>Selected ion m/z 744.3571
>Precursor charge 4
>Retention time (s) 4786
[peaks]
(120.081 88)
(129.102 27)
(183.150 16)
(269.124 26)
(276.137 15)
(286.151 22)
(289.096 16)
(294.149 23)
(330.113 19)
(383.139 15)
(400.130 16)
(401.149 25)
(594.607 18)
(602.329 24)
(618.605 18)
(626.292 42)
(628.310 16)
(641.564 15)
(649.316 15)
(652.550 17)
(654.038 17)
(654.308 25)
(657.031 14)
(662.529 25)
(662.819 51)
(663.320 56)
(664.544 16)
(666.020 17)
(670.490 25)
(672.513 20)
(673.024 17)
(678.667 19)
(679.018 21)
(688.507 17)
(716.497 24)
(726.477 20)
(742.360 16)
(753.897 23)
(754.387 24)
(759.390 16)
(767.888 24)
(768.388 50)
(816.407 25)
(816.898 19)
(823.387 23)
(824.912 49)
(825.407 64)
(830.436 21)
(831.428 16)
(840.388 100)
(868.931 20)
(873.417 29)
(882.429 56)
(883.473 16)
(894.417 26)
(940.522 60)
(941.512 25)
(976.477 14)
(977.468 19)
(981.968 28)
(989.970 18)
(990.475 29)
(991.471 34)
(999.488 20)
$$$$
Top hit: unassigned
Precursor neutral mass: 2973.399 Da

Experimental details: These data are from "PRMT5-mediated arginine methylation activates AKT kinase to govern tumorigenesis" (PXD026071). Sampled organism(s): Homo sapiens. The study asks whether arginine methylation directly regulates AKT kinase activity and identifies PRMT5-mediated symmetric dimethylation of AKT1 at R391. For mass spectrometry, HA-AKT1 was expressed in HEK293T cells, immunoprecipitated, gel-purified and digested to map the methylation site. Recorded for this sample: strain: HEK293T; material: cells; genotype: HA-AKT1 overexpression; time: 48 h post transfection; extract: HA immunoprecipitation, AKT1 gel band. Enzyme used for proteolysis: trypsin. For these measurements the instrument was Orbitrap Fusion Lumos and fragmentation was done by HCD.